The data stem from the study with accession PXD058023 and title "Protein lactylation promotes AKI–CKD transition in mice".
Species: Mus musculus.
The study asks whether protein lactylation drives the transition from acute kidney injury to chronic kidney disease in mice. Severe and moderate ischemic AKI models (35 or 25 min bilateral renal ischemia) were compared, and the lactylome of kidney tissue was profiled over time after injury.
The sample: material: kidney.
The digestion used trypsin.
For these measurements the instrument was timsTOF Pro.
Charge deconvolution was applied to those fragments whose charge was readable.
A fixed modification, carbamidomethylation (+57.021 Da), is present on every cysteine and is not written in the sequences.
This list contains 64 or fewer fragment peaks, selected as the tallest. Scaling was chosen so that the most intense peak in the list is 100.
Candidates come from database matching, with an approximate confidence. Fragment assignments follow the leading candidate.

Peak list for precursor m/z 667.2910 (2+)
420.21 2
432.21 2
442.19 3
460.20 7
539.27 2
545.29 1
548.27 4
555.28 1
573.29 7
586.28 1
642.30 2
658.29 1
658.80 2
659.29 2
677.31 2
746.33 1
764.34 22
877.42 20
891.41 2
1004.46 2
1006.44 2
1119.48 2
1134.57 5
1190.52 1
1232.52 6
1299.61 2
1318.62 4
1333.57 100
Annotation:
1333.57: parent
1232.52: y9
1006.44: y7
891.41: y6
658.29: parent-H2O++
Assignment: TPEDDEEEK(hib)R
Conf.: 40%